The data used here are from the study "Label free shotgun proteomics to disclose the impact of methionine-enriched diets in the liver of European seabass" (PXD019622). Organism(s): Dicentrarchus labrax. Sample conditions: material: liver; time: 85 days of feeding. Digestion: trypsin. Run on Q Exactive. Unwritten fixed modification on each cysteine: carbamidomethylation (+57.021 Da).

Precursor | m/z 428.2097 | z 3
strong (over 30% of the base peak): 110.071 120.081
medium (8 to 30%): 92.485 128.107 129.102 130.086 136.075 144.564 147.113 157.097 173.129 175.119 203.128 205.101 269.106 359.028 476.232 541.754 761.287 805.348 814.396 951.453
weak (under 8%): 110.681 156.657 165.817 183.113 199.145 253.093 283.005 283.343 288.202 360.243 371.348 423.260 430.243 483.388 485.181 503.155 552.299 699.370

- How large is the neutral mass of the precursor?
  Neutral mass = 3 × (m/z − 1.00728) = 1281.607 Da.

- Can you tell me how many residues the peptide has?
  The peptide has 10 residues.

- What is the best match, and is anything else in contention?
  1. VTMHDFEYLK, probability 0.99

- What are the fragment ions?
  immonium F = 120.081 | immonium H = 110.071 | y1 = 147.113 | y1-18 = 129.102 | immonium Y = 136.075 | y7^2+ = 476.232 | y6 = 814.396 | y1-17 = 130.086 | internal MH = 269.106 | y7 = 951.453 | y8^2+ = 541.754 | a2 = 173.129 | y3 = 423.260 | internal HD = 253.093 | b2-18 = 183.113 | internal TMHD = 485.181 | y5 = 699.370 | y4 = 552.299

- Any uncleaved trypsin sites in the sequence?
  Zero.